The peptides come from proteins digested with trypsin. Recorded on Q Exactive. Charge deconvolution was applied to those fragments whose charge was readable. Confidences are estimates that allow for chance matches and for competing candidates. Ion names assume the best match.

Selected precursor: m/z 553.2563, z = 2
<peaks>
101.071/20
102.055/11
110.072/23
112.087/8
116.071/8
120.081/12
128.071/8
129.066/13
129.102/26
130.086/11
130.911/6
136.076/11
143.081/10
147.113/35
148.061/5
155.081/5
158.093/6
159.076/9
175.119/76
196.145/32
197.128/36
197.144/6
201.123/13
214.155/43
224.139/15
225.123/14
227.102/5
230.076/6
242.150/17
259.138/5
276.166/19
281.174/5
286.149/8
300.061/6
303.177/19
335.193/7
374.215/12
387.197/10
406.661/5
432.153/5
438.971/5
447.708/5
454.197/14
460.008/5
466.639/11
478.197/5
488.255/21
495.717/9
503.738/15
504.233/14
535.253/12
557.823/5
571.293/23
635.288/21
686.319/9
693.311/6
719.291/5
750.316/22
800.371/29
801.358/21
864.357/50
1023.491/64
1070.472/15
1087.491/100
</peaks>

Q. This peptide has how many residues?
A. A total of 9 residues.

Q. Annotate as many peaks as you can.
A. y(1) +R (175.119), y(2) +Q (303.177), y(3) +A (374.215), y(4) +N (488.255), y(5) +M[Oxidation] (635.288), y(6) +D (750.316), y(7) +N (864.357), b(2) +QL (242.150), y(1)-NH3 (158.093), y(2)-NH3 (286.149), y(5)-CH4SO (571.293), y(6)-CH4SO (686.319), b(2)-H2O (224.139), b(2)-NH3 (225.123), b(4)-NH3 (454.197), a(1) (101.071), a(2) (214.155), immonium R-NH3 (112.087)

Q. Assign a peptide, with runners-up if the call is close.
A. QLNDM[Oxidation]NAQR
Confidence: confident

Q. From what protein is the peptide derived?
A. Myosin heavy chain, fast skeletal muscle-like (LOC100537594, A0AC58IFB1), residues 1272 to 1280; number of other genes with the same peptide: 2.

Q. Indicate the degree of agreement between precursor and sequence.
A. Against the calculated m/z of 553.2564, the error is -0.1 ppm.